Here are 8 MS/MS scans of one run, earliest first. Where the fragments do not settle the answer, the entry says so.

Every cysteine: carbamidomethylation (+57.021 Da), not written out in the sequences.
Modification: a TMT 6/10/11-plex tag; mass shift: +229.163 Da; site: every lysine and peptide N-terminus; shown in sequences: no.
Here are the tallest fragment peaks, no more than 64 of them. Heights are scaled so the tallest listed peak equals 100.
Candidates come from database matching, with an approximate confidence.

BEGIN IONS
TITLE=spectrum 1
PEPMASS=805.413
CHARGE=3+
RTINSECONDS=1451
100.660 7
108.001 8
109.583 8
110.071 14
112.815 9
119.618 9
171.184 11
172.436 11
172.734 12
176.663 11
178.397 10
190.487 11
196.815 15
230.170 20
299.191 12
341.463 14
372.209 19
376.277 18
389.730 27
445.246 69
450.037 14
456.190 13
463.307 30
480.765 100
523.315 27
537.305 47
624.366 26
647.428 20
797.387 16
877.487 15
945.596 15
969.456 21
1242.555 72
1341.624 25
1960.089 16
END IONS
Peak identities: b_7²⁺ at 480.765; y_12 at 1242.555; b_6²⁺ at 445.246; b_8²⁺ at 537.305; b_3 at 523.315; b_4 at 624.366; y_13 at 1341.624; y_9 at 969.456; whole tag at 230.170; b_5-H2O²⁺ at 372.209; y_7 at 797.387; Imm-H at 110.071
Top hit: GHVTHQALVGSEATGVSDTYR
Match confidence: 90%
Modifications: only the fixed ones
Molecular formula: C100[13C]4H165N30[15N]O35
Bond coverage: 8 of 20
Organism: Felis catus

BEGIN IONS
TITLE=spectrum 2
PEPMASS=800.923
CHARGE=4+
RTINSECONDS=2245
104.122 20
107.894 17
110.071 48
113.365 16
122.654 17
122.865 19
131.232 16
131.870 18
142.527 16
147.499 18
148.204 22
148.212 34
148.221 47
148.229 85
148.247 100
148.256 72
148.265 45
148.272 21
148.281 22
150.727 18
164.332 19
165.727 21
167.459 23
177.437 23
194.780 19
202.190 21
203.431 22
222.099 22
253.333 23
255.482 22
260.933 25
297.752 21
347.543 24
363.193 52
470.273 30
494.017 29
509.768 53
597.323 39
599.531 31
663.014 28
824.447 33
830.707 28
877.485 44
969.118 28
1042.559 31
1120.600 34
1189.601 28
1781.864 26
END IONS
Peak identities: b_7²⁺ at 509.768; b_4²⁺ at 363.193; Imm-H at 110.071; y_14²⁺ at 877.485; b_3 at 597.323; y_19²⁺ at 1120.600; b_5 at 824.447; y_17²⁺ at 1042.559; y_4 at 470.273
Top hit: TEHQVHGVENSPCIAMGSPLKPTPR
Match confidence: 90%
Modifications: only the fixed ones
Molecular formula: C132[13C]8H228N38[15N]2O41S2
Bond coverage: 8 of 24
Organism: Felis catus

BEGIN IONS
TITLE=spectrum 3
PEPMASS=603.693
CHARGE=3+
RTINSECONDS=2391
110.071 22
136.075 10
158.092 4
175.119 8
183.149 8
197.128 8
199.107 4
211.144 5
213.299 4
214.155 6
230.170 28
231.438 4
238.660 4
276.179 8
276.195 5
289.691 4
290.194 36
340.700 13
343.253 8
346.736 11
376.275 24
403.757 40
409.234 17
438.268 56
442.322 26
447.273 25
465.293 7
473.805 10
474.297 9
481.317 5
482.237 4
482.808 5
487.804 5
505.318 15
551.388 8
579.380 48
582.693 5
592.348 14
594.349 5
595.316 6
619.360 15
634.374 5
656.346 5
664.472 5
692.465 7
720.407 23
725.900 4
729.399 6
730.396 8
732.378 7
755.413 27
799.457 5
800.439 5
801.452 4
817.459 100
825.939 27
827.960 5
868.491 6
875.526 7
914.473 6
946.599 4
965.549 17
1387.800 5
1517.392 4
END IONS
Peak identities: y_5 at 817.459; b_6-H2O²⁺ at 438.268; b_3 at 579.380; b_5²⁺ at 403.757; b_3²⁺ at 290.194; whole tag at 230.170; b_2 at 442.322; b_6²⁺ at 447.273; y_1 at 376.275; y_4 at 720.407; Imm-H at 110.071; y_5²⁺ at 409.234; y_2 at 505.318; y_3 at 619.360; b_4²⁺ at 346.736; a_3 at 551.388; b_1 at 343.253; int(VP) at 197.128; b_6-H2O at 875.526; b_4 at 692.465; y_5-H2O at 799.457; b_7-H2O²⁺ at 487.804; y_5-NH3 at 800.439; a_4 at 664.472; int(PT) at 199.107
Top hit: IVHINSVPTNEK
Match confidence: 99%
Modifications: only the fixed ones
Molecular formula: C75[13C]8H139N19[15N]2O23
Bond coverage: 11 of 11
Organism: Felis catus

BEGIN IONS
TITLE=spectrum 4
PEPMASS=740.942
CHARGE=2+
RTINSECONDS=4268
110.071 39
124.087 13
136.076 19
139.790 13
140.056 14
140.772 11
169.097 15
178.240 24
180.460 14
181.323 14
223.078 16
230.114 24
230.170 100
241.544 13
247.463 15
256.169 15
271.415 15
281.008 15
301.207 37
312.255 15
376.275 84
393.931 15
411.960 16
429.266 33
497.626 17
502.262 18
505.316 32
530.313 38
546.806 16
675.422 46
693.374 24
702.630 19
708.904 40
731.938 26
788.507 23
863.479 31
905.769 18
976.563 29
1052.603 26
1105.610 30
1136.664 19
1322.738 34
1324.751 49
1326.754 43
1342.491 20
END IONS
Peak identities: whole tag at 230.170; y_1 at 376.275; y_4 at 675.422; b_3 at 530.313; b_1 at 301.207; b_2 at 429.266; y_2 at 505.316; b_6 at 863.479; b_8 at 1105.610; b_7 at 976.563; y_7 at 1052.603; precursor-H2O²⁺ at 731.938; b_4 at 693.374; int(QT) at 230.114; y_5 at 788.507; Imm-Y at 136.076
Top hit: AQTYLGIEK
Match confidence: 99%
Modifications: only the fixed ones
Molecular formula: C62[13C]8H115N13[15N]2O19
Bond coverage: 8 of 8
Organism: Felis catus

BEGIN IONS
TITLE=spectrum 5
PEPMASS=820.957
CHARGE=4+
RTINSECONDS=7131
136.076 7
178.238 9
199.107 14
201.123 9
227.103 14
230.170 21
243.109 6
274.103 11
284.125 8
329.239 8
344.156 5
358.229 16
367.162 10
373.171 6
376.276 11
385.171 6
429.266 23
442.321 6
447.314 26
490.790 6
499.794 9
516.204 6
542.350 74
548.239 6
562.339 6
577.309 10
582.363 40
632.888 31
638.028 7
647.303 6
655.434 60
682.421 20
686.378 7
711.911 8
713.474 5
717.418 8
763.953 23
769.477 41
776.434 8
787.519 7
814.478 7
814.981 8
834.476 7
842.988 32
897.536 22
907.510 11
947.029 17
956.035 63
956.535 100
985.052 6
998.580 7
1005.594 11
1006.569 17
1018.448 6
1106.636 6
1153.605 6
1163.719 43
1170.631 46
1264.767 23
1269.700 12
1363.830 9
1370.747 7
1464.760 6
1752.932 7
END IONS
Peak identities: y_13²⁺+i at 956.535; b_3 at 542.350; y_13²⁺ at 956.035; b_4 at 655.434; b_9 at 1170.631; y_6 at 1163.719; b_5 at 769.477; y_6²⁺ at 582.363; y_11²⁺ at 842.988; y_7²⁺ at 632.888; y_2 at 447.314; y_7 at 1264.767; y_9²⁺ at 763.953; b_2 at 429.266; b_6 at 897.536; whole tag at 230.170; y_8²⁺ at 682.421; y_13-H2O²⁺ at 947.029; b_1 at 358.229; int(PE) at 227.103; int(TP) at 199.107; b_10 at 1269.700; y_12²⁺ at 907.510; int(TGD) at 274.103; y_1 at 376.276; y_8 at 1363.830; int(VT) at 201.123; int(PFKD) at 717.418; int(PEG) at 284.125; y_10²⁺+i at 814.981; y_10²⁺ at 814.478; b_11 at 1370.747; b_7 at 998.580; y_11-NH3²⁺ at 834.476; Imm-Y at 136.076; int(PEGTYV) at 647.303; int(NQ) at 243.109; b_9-NH3 at 1153.605; int(PEGTY) at 548.239; int(TPEG) at 385.171; int(TGDV) at 373.171; y_3 at 562.339; int(NQT) at 344.156
Top hit: QALLNQTGDVTPEGTYVTPFKDAK
Match confidence: 99%
Modifications: only the fixed ones
Molecular formula: C139[13C]12H241N32[15N]3O45
Bond coverage: 20 of 23
Organism: Felis catus

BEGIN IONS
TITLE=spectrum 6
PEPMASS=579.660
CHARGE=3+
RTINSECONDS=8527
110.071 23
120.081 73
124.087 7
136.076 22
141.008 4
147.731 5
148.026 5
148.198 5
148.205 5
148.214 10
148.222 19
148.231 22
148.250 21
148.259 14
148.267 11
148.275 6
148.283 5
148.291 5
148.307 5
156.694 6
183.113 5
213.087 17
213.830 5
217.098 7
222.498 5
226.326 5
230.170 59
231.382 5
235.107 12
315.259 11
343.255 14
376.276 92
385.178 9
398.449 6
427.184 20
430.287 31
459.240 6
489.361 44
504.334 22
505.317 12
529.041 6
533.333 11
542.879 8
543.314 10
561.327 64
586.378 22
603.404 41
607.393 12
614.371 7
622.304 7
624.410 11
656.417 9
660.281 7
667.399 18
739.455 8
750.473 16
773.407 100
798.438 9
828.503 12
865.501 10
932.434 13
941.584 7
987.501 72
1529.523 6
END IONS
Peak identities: b_5 at 773.407; y_1 at 376.276; Imm-F at 120.081; b_7 at 987.501; b_3 at 561.327; whole tag at 230.170; y_2 at 489.361; y_3 at 603.404; b_2 at 430.287; y_3-NH3 at 586.378; int(PDVD) at 427.184; int(PD) at 213.087; y_4 at 750.473; b_1 at 343.255; a_3 at 533.333; a_1 at 315.259; y_5 at 865.501; b_3-H2O at 543.314
Top hit: ISMPDVDFNLK
Match confidence: 99%
Modifications: only the fixed ones
Molecular formula: C73[13C]8H131N15[15N]2O22S
Bond coverage: 9 of 10
Organism: Felis catus
Further peaks fit a co-eluting peptide: LALETALMYGAK (3+), giving y_3 at 504.334; b_4 at 656.417; y_4 at 667.399; y_5 at 798.438; b_6 at 828.503; b_7 at 941.584

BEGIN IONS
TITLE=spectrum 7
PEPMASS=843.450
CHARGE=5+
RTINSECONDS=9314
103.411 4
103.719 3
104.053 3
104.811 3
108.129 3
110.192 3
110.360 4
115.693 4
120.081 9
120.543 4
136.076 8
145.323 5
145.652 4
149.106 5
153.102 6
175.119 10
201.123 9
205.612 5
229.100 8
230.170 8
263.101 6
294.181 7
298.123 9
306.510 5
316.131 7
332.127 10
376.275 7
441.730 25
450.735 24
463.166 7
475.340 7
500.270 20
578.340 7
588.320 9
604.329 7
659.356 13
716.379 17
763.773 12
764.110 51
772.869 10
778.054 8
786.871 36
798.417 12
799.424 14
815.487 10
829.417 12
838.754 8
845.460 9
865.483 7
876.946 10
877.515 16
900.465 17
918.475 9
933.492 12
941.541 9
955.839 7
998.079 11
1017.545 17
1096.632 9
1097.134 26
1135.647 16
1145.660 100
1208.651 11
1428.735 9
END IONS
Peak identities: y_17²⁺ at 1145.660; y_17³⁺ at 764.110; y_16²⁺ at 1097.134; b_8-H2O at 900.465; b_9 at 1017.545; b_6 at 716.379; y_12²⁺ at 877.515; y_9 at 1135.647; b_7-H2O at 799.424; b_5 at 659.356; y_14²⁺ at 998.079; y_1 at 175.119; b_8 at 918.475; y_13²⁺ at 941.541; int(TV) at 201.123; int(PMS-H2O) at 298.123; Imm-F at 120.081; b_4 at 588.320; int(PM) at 229.100; Imm-Y at 136.076; whole tag at 230.170; int(PMS) at 316.131; Imm-M at 104.053
Top hit: GTEAAGTTVM[Oxidation]EAIPMSMPPTIQFNKPFVIILYDR
Match confidence: 30%
Close rivals: GTEAAGTTVMEAIPM[Oxidation]SMPPTIQFNKPFVIILYDR (30%); GTEAAGTTVMEAIPMSM[Oxidation]PPTIQFNKPFVIILYDR (30%)
The peaks do not settle the modification site.
Organism: Felis catus

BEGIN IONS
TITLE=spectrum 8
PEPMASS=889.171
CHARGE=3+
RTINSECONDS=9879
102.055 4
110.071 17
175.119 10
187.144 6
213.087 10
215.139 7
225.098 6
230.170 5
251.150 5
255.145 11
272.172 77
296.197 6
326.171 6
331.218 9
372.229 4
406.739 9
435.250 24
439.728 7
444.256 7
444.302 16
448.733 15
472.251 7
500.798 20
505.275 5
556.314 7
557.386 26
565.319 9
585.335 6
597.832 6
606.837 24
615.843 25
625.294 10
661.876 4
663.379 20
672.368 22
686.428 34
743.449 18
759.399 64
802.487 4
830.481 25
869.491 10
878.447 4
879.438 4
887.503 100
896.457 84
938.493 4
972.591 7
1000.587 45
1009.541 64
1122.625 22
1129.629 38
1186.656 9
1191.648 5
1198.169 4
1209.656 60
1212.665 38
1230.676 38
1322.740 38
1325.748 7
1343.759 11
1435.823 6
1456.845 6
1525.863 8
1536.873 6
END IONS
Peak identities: b_7 at 887.503; y_8 at 896.457; y_2 at 272.172; y_9 at 1009.541; y_7 at 759.399; y_11 at 1209.656; b_8 at 1000.587; b_10 at 1230.676; b_10-H2O at 1212.665; y_12 at 1322.740; b_9 at 1129.629; b_4 at 686.428; b_3 at 557.386; b_6 at 830.481; y_6 at 672.368; y_10 at 1122.625; b_5 at 743.449; Imm-H at 110.071; b_2 at 444.302; y_8²⁺ at 448.733; b_11 at 1343.759; y_2-NH3 at 255.145; b_7-H2O at 869.491; y_1 at 175.119; b_1 at 331.218; b_13-H2O at 1525.863; b_11-H2O at 1325.748; a_8 at 972.591; y_8-H2O²⁺ at 439.728; y_4 at 472.251; int(TI) at 215.139; y_14 at 1536.873; y_13 at 1435.823; b_12 at 1456.845; y_5 at 585.335; int(HS) at 225.098; int(TI-CO) at 187.144; int(IH) at 251.150; whole tag at 230.170; y_11-H2O at 1191.648; y_9²⁺ at 505.275; y_12²⁺ at 661.876; Imm-E at 102.055; a_6 at 802.487; y_8-H2O at 878.447; y_8-NH3 at 879.438
Top hit: TLLEGSGLETILSIIHSSLAEPR
Match confidence: 99%
Modifications: only the fixed ones
Molecular formula: C115[13C]4H202N29[15N]O38
Bond coverage: 21 of 22
Organism: Felis catus

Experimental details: The sample comes from Felis catus. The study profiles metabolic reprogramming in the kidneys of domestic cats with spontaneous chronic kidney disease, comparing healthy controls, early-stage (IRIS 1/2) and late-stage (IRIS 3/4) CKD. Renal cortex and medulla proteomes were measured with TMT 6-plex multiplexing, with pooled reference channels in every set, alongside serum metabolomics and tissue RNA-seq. Sample conditions: material: kidney medulla. Cleaved with trypsin. The peptides were measured on Orbitrap Fusion Lumos.